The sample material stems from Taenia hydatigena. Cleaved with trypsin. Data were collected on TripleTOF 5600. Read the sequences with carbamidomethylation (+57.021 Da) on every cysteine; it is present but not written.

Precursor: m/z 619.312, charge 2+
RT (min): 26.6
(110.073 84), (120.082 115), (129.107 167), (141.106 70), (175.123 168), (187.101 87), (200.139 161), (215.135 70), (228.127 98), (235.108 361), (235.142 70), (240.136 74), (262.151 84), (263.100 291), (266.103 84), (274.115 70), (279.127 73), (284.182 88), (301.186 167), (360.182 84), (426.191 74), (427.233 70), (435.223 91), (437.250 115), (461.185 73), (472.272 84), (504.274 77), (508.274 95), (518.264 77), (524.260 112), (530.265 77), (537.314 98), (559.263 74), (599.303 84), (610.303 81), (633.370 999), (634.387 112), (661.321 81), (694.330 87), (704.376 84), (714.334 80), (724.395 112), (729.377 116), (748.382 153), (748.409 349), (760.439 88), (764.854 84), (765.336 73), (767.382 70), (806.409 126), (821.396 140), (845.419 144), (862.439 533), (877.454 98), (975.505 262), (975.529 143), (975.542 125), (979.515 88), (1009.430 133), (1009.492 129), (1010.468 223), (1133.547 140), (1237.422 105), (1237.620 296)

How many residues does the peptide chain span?
Residues: 10.

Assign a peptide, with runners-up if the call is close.
DFLNDPVYVR
Estimated probability: 99%

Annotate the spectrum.
m/z 120.08: imm(F)
m/z 235.11: a(2)
m/z 263.10: b(2)
m/z 437.25: y(3)
m/z 610.30: parent-H2O^2+
m/z 633.37: y(5)
m/z 748.41: y(6)
m/z 845.42: y(7)-NH3
m/z 862.44: y(7)
m/z 975.53: y(8)
m/z 1237.62: parent

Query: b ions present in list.
b2.

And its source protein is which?
Stress-induced-phosphoprotein 1 (TcWFU_008333, A0ABR4Q8V2, Taenia crassiceps), residues 122 to 131.

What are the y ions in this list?
y3, y5, y6, y7 and y8.